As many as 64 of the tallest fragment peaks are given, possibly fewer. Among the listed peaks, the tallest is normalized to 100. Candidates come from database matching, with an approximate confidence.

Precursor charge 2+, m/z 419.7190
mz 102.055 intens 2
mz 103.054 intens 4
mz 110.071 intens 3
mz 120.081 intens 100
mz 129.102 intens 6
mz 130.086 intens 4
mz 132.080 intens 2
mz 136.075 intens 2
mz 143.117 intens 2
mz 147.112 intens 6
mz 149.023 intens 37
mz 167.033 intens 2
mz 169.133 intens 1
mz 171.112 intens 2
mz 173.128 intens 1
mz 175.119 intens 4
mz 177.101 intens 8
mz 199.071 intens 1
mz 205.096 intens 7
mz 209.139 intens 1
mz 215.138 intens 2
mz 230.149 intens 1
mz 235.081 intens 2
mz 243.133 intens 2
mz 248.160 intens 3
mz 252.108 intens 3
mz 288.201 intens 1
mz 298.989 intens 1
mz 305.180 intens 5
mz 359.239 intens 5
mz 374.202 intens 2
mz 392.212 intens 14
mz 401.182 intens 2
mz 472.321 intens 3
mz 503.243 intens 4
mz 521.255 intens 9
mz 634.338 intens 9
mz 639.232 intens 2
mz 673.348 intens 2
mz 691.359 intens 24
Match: FGLESGTK
Reliability: confident
Other possibilities: -
Monoisotopic mass: 837.4232 Da
Source protein: Rab GDP dissociation inhibitor (DASC09_040620, A0AAV5QQ44)
Position in protein: 173-180
Observed mass: 837.423 Da
Order not shown by the fragments: none
Assignments:
mz 102.055 intens 2 E immonium
mz 103.054 intens 4 ?
mz 110.071 intens 3 ?
mz 120.081 intens 100 F immonium
mz 129.102 intens 6 y1-18
mz 130.086 intens 4 y1-17
mz 132.080 intens 2 ?
mz 136.075 intens 2 ?
mz 143.117 intens 2 GL-28 internal
mz 147.112 intens 6 y1
mz 149.023 intens 37 ?
mz 167.033 intens 2 ?
mz 169.133 intens 1 ?
mz 171.112 intens 2 GL internal
mz 173.128 intens 1 ?
mz 175.119 intens 4 ?
mz 177.101 intens 8 a2
mz 199.071 intens 1 ?
mz 205.096 intens 7 b2
mz 209.139 intens 1 ?
mz 215.138 intens 2 LE-28 internal
mz 230.149 intens 1 y2-18
mz 235.081 intens 2 ?
mz 243.133 intens 2 LE internal
mz 248.160 intens 3 y2
mz 252.108 intens 3 ?
mz 288.201 intens 1 ?
mz 298.989 intens 1 ?
mz 305.180 intens 5 y3
mz 359.239 intens 5 ?
mz 374.202 intens 2 y4-18
mz 392.212 intens 14 y4
mz 401.182 intens 2 ?
mz 472.321 intens 3 ?
mz 503.243 intens 4 y5-18
mz 521.255 intens 9 y5
mz 634.338 intens 9 y6
mz 639.232 intens 2 ?
mz 673.348 intens 2 y7-18
mz 691.359 intens 24 y7

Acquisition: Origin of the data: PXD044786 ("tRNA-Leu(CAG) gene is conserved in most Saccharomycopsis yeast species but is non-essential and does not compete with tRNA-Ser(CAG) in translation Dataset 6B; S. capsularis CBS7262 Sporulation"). Organism(s): Saccharomycopsis capsularis. Cleavage enzyme: trypsin. Data were collected with HCD fragmentation on Q Exactive.